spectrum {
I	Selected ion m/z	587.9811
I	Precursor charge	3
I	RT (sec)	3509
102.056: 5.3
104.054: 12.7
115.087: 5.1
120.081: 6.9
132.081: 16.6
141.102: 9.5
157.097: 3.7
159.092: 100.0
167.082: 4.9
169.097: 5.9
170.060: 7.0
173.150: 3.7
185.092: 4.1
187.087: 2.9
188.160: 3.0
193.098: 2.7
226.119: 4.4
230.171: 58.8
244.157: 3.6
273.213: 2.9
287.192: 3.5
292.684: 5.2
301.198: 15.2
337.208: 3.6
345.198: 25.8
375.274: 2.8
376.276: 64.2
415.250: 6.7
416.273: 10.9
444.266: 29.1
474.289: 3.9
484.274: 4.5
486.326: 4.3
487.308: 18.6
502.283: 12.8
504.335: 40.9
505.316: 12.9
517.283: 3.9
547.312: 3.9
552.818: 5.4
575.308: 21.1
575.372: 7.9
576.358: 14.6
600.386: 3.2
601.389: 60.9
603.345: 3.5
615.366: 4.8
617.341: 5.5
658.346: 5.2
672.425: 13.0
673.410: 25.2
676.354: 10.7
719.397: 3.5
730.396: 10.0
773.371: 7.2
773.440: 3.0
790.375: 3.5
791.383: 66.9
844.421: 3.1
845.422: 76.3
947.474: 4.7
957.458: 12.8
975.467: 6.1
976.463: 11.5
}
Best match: (tmt)-DVMTDPSWPQK(tmt)
Assignment confidence: secure, 99%
Mods: a TMT 6/10/11-plex tag on the N-terminus and a TMT 6/10/11-plex tag on K11
Chemical formula: C73[13C]8H126N16[15N]2O23S
Intensity explained: 65%
Bonds covered: 9 of 10
Protein: Collagen alpha-1(XV) chain (Col15a1, O35206)
Precursor neutral mass: 1760.921 Da
Order not fixed by the main ion series: P6-S7
Annotation:
mz,ion
104.054,Imm-M
157.097,PS-CO internal
159.092,Imm-W
167.082,PS-H2O internal
185.092,PS internal
226.119,PQ internal
230.171,tag ion
244.157,y2-NH3++
292.684,y3-NH3++
301.198,y3++
345.198,b1
376.276,y1
416.273,a2
444.266,b2
486.326,y2-H2O
487.308,y2-NH3
504.335,y2
547.312,a3
575.308,b3
601.389,y3
658.346,b4-H2O
676.354,b4
773.371,b5-H2O
791.383,b5
947.474,a7
957.458,b7-H2O
975.467,b7

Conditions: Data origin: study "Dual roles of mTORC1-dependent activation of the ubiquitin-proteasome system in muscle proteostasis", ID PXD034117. Species: Mus musculus. Proteins were cut into peptides with trypsin. Which instrument? Q Exactive HF.